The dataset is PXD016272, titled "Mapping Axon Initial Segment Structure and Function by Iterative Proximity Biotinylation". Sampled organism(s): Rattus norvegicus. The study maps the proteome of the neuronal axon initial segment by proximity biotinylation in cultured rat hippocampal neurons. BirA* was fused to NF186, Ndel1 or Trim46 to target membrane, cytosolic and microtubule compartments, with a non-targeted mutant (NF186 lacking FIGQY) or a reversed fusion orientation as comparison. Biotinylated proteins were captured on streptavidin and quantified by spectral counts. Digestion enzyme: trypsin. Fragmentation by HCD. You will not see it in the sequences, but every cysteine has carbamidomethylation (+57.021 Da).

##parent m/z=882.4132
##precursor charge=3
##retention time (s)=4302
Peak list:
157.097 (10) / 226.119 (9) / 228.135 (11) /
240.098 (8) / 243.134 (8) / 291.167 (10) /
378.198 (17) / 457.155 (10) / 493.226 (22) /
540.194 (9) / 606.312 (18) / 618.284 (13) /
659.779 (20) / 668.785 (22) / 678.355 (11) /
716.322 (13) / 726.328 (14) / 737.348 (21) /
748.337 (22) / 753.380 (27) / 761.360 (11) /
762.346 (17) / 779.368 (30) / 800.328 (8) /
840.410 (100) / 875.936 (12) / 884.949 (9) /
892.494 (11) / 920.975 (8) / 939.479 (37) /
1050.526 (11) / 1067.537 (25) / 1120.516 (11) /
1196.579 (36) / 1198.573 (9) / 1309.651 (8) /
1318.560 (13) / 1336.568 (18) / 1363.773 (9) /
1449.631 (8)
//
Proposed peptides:
1. QPPSPQGSPEDDTLEQVSFLDSSGK (99%)
Modifications: none
Molecular formula: C112H173N29O45
Monoisotopic mass: 2644.2140 Da
Error: +1.4 ppm
Explained intensity: 64%
Bond coverage: 12 of 24
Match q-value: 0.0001
Taxon: Rattus norvegicus
Neutral mass: 2644.218 Da
Explained peaks: 226.119 = b2 | 228.135 = int QV | 243.134 = int LE | 291.167 = y3 | 378.198 = y4 | 457.155 = int PEDD | 493.226 = y5 | 606.312 = y6 | 618.284 = b6-NH3 | 753.380 = y7 | 761.360 = b8-H2O | 762.346 = b8-NH3 | 779.368 = b8 | 840.410 = y8 | 939.479 = y9 | 1067.537 = y10 | 1196.579 = y11 | 1309.651 = y12 | 1318.560 = b13-H2O | 1336.568 = b13